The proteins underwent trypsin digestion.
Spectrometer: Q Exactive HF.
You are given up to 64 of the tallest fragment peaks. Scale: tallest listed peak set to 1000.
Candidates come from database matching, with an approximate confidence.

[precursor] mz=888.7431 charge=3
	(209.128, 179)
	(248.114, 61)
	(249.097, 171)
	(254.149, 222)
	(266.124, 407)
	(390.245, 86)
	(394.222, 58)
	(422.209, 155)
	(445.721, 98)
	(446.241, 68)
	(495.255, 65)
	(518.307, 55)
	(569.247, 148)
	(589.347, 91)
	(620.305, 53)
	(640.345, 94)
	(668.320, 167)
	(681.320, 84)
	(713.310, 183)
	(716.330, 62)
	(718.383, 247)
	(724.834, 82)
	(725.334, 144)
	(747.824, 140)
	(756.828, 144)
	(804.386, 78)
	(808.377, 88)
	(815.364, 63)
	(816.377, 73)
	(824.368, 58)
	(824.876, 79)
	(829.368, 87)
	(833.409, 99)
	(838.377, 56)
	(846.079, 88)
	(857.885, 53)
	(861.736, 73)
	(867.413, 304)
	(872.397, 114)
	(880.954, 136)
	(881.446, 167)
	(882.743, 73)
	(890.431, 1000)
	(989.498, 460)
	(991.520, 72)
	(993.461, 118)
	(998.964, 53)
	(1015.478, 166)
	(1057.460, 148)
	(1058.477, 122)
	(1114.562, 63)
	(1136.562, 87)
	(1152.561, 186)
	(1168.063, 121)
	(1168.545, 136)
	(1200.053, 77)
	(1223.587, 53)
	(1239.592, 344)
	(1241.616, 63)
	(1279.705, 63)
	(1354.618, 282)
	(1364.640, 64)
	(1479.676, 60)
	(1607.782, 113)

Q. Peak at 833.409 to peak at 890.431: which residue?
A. A difference of 57.022 is observed; it matches glycine (G), residue mass 57.021.

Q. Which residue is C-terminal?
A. The residue is arginine (R).

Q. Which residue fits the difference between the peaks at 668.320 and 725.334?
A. Taking the difference yields 57.014, in agreement with glycine (G), residue mass 57.021.

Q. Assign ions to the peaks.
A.
248.114,b2-H2O
249.097,b2-NH3
266.124,b2
390.245,y3
394.222,a4
422.209,b4
445.721,y8²⁺
495.255,y9²⁺
518.307,y4
569.247,b5
589.347,y5
668.320,b6
718.383,y6
725.334,b7
747.824,b13-H2O²⁺
756.828,b13²⁺
816.377,y7-NH3
833.409,y7
838.377,b8-H2O
867.413,y14-H2O²⁺
882.743,precursor-H2O³⁺
890.431,y8
989.498,y9
998.964,y17²⁺
1152.561,y10
1200.053,y21²⁺

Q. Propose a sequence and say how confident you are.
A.
- HQGVM(ox)VGMGQKDC(nem)YVGDEAQSKR (confidence 90%)

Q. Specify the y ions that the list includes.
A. y3, y4, y5, y6, y7, y8, y9, y10, y17 and y21.